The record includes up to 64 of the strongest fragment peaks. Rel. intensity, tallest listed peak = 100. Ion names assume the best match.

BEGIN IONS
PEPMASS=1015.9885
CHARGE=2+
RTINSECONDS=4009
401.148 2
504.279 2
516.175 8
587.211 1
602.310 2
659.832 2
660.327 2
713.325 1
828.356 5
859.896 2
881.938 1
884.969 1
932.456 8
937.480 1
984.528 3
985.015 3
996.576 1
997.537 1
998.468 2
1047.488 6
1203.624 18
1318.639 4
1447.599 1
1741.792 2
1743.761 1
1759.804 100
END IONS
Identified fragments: y12+ 1203.624, y12++ 602.310, y13+ +D 1318.639, y13++ 659.832, y17++ 859.896, b8+ 713.325, b9+ +D 828.356, b11+ +GI 998.468, b19+ 1759.804, b19-H2O+ 1741.792, PGMD internal 401.148, PGMDD internal 516.175
Proposed peptide: GALAPGMDDGIGGAASFRDPR 0.90
Modifications: none | Calculated monoisotopic mass: 2029.9640 Da | Precursor error: -0.8 ppm | Bond coverage: 5 of 20 | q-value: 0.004 | Measured neutral mass: 2029.962 Da | Order not fixed by the main ion series: G1-A4, P5-D8, G10-I11, G12-D19, P20-R21

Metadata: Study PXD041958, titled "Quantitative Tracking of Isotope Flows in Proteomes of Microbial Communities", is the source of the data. Conditions of this sample: organism: acid mine drainage microbial community; material: biofilm; time: time point 0; setting: laboratory bioreactor, 40 °C, aerobic. Digestion was done with trypsin. Tandem mass spectra were obtained on LTQ Orbitrap Velos by means of CID fragmentation.